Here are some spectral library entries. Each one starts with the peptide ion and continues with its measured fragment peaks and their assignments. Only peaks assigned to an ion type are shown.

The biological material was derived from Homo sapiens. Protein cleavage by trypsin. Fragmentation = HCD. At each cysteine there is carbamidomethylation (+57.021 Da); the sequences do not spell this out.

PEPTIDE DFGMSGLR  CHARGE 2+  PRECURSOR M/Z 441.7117
120.081=16 imm. F
158.093=2 y1-NH3
175.120=8 y1
235.109=85 a2
263.103=13 b2
271.177=1 y2-NH3
320.125=13 b3
345.225=5 y3
415.232=3 y4-NH3
432.258=27 y4
563.299=11 y5
602.310=2 y6-H2O
603.294=3 y6-NH3
620.321=100 y6
Reliability: firm

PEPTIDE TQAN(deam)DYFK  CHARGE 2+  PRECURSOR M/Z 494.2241
120.081=39 imm. F
129.102=32 y1-H2O
130.086=14 y1-NH3
136.076=100 imm. Y
147.113=35 y1
212.102=9 b2-H2O
230.113=49 b2
231.061=11 internal N(deam)D
294.180=20 y2
434.694=19 y7-H2O^2+
457.242=20 y3
572.270=18 y4
687.292=20 y5
758.333=93 y6
869.365=23 y7-NH3
Reliability: firm